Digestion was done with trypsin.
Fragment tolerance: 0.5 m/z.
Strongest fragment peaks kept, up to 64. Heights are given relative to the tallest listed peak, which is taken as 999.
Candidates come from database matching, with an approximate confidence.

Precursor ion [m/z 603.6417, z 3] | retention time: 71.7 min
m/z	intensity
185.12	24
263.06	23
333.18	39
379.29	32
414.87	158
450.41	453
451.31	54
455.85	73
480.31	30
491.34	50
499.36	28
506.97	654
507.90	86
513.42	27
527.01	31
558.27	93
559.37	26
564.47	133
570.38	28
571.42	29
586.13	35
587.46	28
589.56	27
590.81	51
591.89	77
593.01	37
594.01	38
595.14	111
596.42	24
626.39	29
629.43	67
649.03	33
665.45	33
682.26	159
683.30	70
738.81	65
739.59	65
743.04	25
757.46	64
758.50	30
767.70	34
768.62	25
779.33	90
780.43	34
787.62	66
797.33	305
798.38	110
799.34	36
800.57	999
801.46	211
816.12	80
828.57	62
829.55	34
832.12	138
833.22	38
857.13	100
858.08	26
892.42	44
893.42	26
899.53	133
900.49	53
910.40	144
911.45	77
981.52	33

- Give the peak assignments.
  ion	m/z
b2	185.12
y3	333.18
b8^2	414.87
b9^2	450.41
y8^2	455.85
y4	480.31
y9^2	491.34
b10^2	506.97
b5	558.27
b5 13C	559.37
b11^2	564.47
y11^2	590.81
y5	595.14
y12^2	626.39
b6	629.43
y6	682.26
y6 13C	683.30
b7	757.46
y7-H2O	779.33
y7-H2O 13C	780.43
y7	797.33
y7 13C	798.38
b8	828.57
b8 13C	829.55
b16^2	832.12
y8-H2O	892.42
b9	899.53
b9 13C	900.49
y8	910.40
y8 13C	911.45
y9	981.52

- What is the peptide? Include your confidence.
  PSFIIAQAALDSDFGEK
Probability correct: 99%

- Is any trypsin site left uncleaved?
  None present.